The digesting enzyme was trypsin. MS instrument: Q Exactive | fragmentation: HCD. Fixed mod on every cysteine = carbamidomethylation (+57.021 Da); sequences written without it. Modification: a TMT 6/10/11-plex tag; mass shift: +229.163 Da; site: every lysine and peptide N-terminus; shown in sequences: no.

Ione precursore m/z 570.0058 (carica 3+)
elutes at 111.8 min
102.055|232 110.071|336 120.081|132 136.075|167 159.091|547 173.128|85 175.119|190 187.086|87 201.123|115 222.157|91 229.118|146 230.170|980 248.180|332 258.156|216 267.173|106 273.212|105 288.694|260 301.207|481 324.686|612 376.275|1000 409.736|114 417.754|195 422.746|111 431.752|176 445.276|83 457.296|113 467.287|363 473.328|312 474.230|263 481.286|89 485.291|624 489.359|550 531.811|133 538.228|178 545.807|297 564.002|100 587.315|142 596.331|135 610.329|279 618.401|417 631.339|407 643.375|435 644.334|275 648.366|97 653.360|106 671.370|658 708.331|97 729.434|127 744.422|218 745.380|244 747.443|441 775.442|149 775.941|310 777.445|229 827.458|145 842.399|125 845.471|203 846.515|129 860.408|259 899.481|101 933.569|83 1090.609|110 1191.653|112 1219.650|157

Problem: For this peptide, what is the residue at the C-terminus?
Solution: K, that is, lysine.

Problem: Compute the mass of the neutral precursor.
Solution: M = (m/z − 1.00728) × 3 = 1706.996 Da.

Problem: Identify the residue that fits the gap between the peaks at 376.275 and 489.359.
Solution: Gap of 113.084 observed, consistent with residue mass 113.084 for leucine or isoleucine (L/I).

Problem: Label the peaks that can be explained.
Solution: y1 (376.275); y2 (489.359); y3 (618.401); y4 (747.443); y5 (846.515); b2++ (267.173); b3 (648.366); b3++ (324.686); b5++ (431.752); b6++ (481.286); b7 (1090.609); b7++ (545.807); b8 (1219.650); b8++ (610.329); y4-H2O (729.434); b3-NH3 (631.339); b4-NH3 (744.422); b5-NH3 (845.471); b5-H2O++ (422.746); a8 (1191.653); precursor-H2O+++ (564.002); immonium E (102.055); immonium F (120.081); tag ion (230.170)

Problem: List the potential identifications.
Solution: {"FRDLTVEELK": "near certain, 99%"}
Probably mixed in: APSWIDTGLSEM(+15.99)R, 3+, precursor 569.96. Ions: y1 (175.119); b3 (485.291); y4 (538.228); b4 (671.370); y6 (708.331); b6 (899.481)